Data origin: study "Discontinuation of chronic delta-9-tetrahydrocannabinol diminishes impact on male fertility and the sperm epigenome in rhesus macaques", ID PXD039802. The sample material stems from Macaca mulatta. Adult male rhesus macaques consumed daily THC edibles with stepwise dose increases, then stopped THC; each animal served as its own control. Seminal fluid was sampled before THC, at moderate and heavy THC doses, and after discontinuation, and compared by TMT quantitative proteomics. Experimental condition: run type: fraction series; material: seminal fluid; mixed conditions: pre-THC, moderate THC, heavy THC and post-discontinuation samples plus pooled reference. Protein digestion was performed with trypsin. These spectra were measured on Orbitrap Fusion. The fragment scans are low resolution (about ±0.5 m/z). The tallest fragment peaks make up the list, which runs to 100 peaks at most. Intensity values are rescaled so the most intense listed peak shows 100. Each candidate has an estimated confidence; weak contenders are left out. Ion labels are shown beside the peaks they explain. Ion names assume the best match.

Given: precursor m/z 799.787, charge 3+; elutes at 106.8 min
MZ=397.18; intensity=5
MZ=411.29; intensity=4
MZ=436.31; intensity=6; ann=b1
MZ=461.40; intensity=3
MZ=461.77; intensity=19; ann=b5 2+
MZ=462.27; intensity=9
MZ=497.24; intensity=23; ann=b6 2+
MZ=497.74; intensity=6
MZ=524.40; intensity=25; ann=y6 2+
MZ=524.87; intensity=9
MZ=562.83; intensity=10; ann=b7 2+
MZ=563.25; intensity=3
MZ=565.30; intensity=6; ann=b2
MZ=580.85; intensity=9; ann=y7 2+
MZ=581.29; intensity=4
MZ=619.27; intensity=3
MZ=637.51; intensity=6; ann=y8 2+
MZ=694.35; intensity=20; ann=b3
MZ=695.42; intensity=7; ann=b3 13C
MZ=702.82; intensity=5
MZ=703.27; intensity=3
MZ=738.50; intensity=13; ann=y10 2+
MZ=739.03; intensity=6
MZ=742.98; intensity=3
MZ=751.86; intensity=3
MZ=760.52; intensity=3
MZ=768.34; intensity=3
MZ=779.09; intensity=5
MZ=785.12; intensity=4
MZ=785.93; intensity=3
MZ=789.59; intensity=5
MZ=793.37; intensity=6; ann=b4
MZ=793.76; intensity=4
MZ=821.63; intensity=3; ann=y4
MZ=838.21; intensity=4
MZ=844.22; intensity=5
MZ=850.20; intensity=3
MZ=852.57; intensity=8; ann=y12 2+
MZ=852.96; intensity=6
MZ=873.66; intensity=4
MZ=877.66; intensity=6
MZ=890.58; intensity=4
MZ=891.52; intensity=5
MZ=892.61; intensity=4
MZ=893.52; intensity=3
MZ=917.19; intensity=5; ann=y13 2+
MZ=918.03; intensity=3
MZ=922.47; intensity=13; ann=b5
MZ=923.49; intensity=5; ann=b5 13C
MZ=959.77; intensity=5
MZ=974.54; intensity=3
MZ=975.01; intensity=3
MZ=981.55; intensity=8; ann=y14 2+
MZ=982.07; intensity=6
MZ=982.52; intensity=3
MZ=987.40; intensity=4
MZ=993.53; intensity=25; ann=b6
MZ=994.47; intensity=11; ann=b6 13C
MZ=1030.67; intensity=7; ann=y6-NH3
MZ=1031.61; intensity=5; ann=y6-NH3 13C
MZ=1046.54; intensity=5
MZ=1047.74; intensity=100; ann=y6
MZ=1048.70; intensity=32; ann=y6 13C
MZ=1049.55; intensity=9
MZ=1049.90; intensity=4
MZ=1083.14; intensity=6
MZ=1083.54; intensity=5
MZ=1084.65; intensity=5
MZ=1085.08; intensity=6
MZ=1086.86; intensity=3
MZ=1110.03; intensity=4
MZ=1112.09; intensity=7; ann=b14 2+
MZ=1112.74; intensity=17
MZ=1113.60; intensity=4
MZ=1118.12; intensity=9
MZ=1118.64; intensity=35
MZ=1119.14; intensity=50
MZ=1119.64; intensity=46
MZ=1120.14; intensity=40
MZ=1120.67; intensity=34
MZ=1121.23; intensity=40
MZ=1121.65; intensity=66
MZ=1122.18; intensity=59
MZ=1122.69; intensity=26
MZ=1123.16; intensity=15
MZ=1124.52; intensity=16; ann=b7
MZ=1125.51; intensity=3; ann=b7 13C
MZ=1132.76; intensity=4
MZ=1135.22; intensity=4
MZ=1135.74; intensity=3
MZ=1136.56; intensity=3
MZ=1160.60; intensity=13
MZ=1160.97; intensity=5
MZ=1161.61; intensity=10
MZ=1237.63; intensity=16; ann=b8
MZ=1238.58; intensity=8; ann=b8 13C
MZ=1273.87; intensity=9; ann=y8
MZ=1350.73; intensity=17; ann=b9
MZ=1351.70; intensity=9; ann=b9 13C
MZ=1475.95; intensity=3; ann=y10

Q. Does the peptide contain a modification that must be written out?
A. Yes, list a TMTpro tag on the N-terminus and a TMTpro tag on K14.

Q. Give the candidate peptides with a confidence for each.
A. [TMTpro]-MEEVEAMLLPETLK[TMTpro]R
Posterior probability: 99%

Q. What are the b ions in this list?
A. b1, b2, b3, b4, b5, b6, b7, b8, b9 and b14.

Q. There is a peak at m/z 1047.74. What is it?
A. The ion y6 gives the peak at m/z 1047.74; it corresponds to the last 6 residues (PETLKR), charge 1+.

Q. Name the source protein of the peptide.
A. Serpin domain-containing protein (EGK_18506, A0A5K1UMZ5), residues 309 to 323; the same sequence is also encoded elsewhere (other genes: 1).

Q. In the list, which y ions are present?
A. y4, y6, y7, y8, y10, y12, y13 and y14.